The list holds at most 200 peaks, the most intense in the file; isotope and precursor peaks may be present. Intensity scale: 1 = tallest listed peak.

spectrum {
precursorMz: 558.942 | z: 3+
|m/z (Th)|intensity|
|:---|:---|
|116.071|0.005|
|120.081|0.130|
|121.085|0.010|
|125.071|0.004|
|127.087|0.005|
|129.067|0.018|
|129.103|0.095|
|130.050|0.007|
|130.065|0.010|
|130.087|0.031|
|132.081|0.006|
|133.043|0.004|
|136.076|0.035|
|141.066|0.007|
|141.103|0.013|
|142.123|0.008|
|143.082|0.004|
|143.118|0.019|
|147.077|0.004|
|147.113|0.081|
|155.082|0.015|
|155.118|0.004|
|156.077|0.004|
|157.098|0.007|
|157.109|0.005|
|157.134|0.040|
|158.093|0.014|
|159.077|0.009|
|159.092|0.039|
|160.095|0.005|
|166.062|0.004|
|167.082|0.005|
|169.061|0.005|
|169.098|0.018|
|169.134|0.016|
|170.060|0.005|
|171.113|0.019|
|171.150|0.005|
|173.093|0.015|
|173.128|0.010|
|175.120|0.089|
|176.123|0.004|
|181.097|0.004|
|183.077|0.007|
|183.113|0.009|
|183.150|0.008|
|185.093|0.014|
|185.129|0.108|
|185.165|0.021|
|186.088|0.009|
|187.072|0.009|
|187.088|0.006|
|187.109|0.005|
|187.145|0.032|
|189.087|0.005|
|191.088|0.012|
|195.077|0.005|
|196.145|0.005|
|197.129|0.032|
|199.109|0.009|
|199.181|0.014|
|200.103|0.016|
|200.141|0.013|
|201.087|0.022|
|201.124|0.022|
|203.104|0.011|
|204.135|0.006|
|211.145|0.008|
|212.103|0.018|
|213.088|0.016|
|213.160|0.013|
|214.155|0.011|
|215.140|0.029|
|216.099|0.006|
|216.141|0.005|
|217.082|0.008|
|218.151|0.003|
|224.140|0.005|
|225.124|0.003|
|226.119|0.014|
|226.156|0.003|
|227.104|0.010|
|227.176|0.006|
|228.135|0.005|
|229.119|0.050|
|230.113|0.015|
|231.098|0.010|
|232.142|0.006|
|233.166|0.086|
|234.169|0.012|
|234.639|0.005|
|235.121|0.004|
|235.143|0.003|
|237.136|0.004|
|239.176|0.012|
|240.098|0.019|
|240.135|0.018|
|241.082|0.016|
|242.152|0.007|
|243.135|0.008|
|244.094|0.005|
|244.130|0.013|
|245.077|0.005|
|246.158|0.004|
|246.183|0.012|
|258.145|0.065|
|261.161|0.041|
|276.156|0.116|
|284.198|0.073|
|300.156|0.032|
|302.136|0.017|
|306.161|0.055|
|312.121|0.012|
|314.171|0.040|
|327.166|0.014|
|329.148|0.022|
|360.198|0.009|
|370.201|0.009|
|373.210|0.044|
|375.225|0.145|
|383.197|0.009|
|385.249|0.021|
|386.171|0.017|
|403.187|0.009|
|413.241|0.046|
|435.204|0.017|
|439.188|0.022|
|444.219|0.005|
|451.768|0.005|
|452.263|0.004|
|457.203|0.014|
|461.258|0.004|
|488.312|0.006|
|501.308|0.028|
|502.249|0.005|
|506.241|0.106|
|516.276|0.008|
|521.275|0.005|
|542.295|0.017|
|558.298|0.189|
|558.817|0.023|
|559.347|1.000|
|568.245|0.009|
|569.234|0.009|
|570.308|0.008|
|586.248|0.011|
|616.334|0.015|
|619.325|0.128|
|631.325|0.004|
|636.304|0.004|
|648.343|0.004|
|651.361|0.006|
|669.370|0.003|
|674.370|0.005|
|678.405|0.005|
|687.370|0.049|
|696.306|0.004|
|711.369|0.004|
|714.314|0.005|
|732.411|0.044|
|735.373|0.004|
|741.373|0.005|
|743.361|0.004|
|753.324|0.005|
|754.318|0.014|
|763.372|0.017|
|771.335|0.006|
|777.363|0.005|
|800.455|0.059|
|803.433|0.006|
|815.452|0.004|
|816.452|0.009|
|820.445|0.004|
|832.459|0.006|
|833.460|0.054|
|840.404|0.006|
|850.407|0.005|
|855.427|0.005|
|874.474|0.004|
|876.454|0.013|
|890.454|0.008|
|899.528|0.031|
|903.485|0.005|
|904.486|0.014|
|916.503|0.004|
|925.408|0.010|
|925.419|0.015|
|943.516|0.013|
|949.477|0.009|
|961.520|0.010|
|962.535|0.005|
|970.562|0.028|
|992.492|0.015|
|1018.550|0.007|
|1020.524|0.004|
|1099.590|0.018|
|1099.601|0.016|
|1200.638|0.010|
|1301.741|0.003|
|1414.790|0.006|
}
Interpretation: QEAQEQGATLIAEMR (99%)
Mods: none
Theoretical neutral mass: 1673.8043 Da
Bond coverage: 12 of 14
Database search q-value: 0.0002
Source protein: ATP synthase subunit b (atpF, A0ABY3YYV7)
Residues: 93-107
Observed mass: 1673.804 Da
Order not fixed by the main ion series: Q1-A3
Ions assigned: 157.11 [y1-H2O]; 158.09 [y1-NH3]; 175.12 [y1]; 176.12 [y1 13C]; 230.11 [a2]; 240.10 [b2-H2O]; 241.08 [b2-NH3]; 306.16 [y2]; 312.12 [b3-NH3]; 314.17 [internal IAE]; 329.15 [b3]; 386.17 [internal QEQ]; 435.20 [y3]; 457.20 [b4]; 506.24 [y4]; 568.25 [b5-H2O]; 586.25 [b5]; 619.33 [y5]; 714.31 [b6]; 732.41 [y6]; 753.32 [b7-H2O]; 771.34 [b7]; 815.45 [y7-H2O]; 833.46 [y7]; 904.49 [y8]; 925.41 [b9-H2O]; 943.52 [y9-H2O]; 961.52 [y9]

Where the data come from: The sample derives from Streptomyces rimosus subsp. rimosus. Sample details: material: cells. Peptides were generated by digestion with trypsin. The mass spectrometer was Q Exactive HF. Fragments with a clear isotope pattern were recalculated as singly charged ions.